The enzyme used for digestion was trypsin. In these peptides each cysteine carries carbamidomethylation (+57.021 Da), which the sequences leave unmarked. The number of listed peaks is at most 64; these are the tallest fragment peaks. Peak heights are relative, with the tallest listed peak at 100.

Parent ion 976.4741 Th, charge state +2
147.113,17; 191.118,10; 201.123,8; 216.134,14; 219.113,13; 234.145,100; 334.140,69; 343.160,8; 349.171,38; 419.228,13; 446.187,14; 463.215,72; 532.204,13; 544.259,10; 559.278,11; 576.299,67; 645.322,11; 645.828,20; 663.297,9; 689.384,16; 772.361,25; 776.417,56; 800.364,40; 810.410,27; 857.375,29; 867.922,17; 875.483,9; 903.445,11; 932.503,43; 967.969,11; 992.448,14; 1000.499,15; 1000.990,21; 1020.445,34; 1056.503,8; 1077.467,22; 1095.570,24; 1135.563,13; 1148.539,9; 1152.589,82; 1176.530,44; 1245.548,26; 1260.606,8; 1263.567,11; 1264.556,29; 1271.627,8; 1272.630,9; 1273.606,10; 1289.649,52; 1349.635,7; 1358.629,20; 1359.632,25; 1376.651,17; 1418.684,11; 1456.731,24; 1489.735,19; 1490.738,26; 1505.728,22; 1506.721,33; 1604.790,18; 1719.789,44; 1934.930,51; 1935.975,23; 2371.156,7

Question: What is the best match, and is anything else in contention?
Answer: FADLSEHGYGVSILNDSK, 99%

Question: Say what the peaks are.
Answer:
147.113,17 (y1); 191.118,10 (a2); 201.123,8 (int. LS); 216.134,14 (y2-H2O); 219.113,13 (b2); 234.145,100 (y2); 334.140,69 (b3); 343.160,8 (int. LND); 349.171,38 (y3); 419.228,13 (n/a); 446.187,14 (y4-NH3); 463.215,72 (y4); 532.204,13 (n/a); 544.259,10 (n/a); 559.278,11 (y5-NH3); 576.299,67 (y5); 645.322,11 (y12(2+)); 645.828,20 (n/a); 663.297,9 (b6); 689.384,16 (y6); 772.361,25 (a7); 776.417,56 (y7); 800.364,40 (b7); 810.410,27 (n/a); 857.375,29 (b8); 867.922,17 (n/a); 875.483,9 (y8); 903.445,11 (n/a); 932.503,43 (y9); 967.969,11 (precursor-NH3(2+)); 992.448,14 (a9); 1000.499,15 (n/a); 1000.990,21 (n/a); 1020.445,34 (b9); 1056.503,8 (n/a); 1077.467,22 (b10); 1095.570,24 (y10); 1135.563,13 (y11-NH3); 1148.539,9 (a11); 1152.589,82 (y11); 1176.530,44 (b11); 1245.548,26 (b12-H2O); 1260.606,8 (n/a); 1263.567,11 (b12); 1264.556,29 (n/a); 1271.627,8 (y12-H2O); 1272.630,9 (y12-NH3); 1273.606,10 (n/a); 1289.649,52 (y12); 1349.635,7 (n/a); 1358.629,20 (b13-H2O); 1359.632,25 (b13-H2O isotope); 1376.651,17 (b13); 1418.684,11 (y13); 1456.731,24 (n/a); 1489.735,19 (b14); 1490.738,26 (b14 isotope); 1505.728,22 (y14); 1506.721,33 (y14 isotope); 1604.790,18 (n/a); 1719.789,44 (n/a); 1934.930,51 (n/a); 1935.975,23 (n/a); 2371.156,7 (n/a)